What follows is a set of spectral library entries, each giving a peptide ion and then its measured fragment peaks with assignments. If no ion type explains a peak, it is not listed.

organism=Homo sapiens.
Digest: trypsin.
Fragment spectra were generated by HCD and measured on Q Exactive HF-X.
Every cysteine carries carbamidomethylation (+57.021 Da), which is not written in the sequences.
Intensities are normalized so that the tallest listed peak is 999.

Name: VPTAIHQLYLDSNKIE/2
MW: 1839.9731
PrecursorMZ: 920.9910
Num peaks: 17
110.0718 342 immonium H
136.0760 731 immonium Y
169.1342 528 a2+
197.1293 626 b2+
298.1766 318 b3+
369.2135 999 b4+
454.3039 497 a5+
482.2986 348 b5+
619.3591 455 b6+
747.4099 502 b7+
782.4115 334 b14-NH3++
790.9212 286 b14++
838.4551 508 b15-H2O++
860.5007 462 b8+
1023.5662 504 b9+
1136.6332 491 b10+
1251.6693 463 b11+
Certainty: high

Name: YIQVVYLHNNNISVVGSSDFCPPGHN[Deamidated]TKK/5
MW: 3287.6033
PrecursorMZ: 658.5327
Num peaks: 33
101.0717 161 immonium Q
120.0810 198 immonium F
129.1026 181 y1-H2O+
133.0438 114 immonium C(cam)
136.0760 806 immonium Y
147.1137 132 y1+
200.1406 200 internal QV-CO
201.1235 105 internal IS
228.1348 153 internal QV
230.1511 105 internal TK
249.1605 931 a2+
277.1558 483 b2+
308.1067 132 internal FC
376.2545 136 y3+
405.2130 491 b3+
440.2368 221 y8++
504.2827 216 b4+
520.2525 160 y9++
593.7835 157 y10++
603.3481 119 b5+
651.3026 288 y11++
679.8533 531 b11++
694.8181 229 y12++
738.3353 293 y13++
758.3378 224 y14-NH3++
766.8423 999 y14++
770.8970 138 b13-H2O++
782.4108 206 y7+
807.3755 142 y15-H2O++
816.3782 439 y15++
879.4727 958 y8+
909.4225 159 y17++
1039.4972 203 y9+
Certainty: high